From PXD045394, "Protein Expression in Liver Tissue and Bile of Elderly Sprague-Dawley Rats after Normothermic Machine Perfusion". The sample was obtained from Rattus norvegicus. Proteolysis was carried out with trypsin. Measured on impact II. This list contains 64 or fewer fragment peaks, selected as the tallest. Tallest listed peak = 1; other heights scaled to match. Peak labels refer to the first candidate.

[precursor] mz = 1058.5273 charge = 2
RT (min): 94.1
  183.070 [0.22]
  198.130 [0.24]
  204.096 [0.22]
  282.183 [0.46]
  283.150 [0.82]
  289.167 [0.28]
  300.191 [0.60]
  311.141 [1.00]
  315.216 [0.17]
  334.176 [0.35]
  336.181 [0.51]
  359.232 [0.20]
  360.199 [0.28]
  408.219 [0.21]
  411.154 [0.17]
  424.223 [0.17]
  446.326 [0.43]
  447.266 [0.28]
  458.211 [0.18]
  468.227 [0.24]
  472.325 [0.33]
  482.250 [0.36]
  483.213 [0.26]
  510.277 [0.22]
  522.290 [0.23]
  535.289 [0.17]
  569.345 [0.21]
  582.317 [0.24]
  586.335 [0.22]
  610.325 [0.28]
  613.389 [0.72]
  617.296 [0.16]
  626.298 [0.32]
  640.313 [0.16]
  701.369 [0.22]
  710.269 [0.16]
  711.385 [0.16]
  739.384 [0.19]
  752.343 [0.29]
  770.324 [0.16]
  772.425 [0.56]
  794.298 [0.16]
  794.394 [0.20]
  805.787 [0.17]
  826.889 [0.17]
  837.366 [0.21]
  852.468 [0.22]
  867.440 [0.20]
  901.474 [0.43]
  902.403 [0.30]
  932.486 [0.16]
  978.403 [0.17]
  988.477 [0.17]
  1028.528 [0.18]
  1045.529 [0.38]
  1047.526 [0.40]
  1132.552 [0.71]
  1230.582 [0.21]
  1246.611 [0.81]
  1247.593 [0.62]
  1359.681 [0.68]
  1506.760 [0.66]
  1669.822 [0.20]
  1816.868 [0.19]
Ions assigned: {"472.325": "y4", "772.425": "y7 +AND", "901.474": "y8 +E", "1045.529": "y10 +GS", "1132.552": "y11 +S", "1246.611": "y12 +N", "1359.681": "y13 +L", "1506.760": "y14 +F", "1669.822": "y15 +Y", "1816.868": "y16 +F", "300.191": "b3 +LSV", "447.266": "b4 +F", "610.325": "b5 +Y", "569.345": "y5-18", "826.889": "y15-17(2+)", "282.183": "b3-18", "739.384": "b6-18", "852.468": "b7-18", "334.176": "internal SVF", "424.223": "internal YFL", "458.211": "internal FYF"}
ID: LSVFYFLNSGSEANDLALR
Confidence: 90%
Other contenders: nothing close
PTMs: none | Molecular formula: C96H146N24O30 | Monoisotopic mass: 2115.0637 Da | Error: -11.2 ppm | Protein: 5-phosphohydroxy-L-lysine phospho-lyase (Phykpl, A0A8J8XD81) | Taxon: Rattus norvegicus | Order taken from the database: L1-V3, G10-S11, A13-D15, L16-R19